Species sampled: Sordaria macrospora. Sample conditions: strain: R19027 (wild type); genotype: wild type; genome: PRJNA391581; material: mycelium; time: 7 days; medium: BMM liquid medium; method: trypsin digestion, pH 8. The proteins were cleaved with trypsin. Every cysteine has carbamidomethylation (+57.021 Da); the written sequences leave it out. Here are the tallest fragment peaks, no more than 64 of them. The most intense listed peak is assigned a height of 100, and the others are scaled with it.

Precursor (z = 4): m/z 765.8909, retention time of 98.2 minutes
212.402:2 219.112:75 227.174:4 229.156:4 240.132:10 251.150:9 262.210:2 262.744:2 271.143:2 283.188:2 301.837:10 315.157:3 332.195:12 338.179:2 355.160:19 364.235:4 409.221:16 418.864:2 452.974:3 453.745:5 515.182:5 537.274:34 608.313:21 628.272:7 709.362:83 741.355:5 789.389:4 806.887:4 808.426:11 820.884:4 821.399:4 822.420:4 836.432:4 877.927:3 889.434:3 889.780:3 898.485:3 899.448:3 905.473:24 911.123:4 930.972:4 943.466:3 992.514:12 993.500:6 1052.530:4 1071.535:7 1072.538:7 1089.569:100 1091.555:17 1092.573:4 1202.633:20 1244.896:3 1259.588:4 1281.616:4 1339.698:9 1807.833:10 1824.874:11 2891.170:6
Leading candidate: AFLPAADCLLEM[Oxidation]M[Oxidation]ILHLPSPVTAQAYR, probability 99%
Elemental formula: C137H218N34O39S3; Calculated mass: 3059.5283 Da; Cleavages seen: 14 of 26; Protein: Elongation factor 2 (SMACR_00852, A0A8S9A7J5); Location: 327-353; Protein's organism: Sordaria macrospora
Peak identities: 1089.569 y10+ | 709.362 y6+ | 219.112 b2+ | 537.274 y4+ | 905.473 y8+ | 608.313 y5+ | 1202.633 y11+ | 355.160 PAAD internal | 409.221 y3+ | 332.195 b3+ | 992.514 y9+ | 808.426 y7+ | 240.132 PAA internal | 1339.698 y12+ | 251.150 LH internal | 628.272 PAADCL internal | 1072.538 b10+ | 1071.535 y10-H2O+ | 227.174 LL internal | 364.235 ILH internal | 338.179 y2+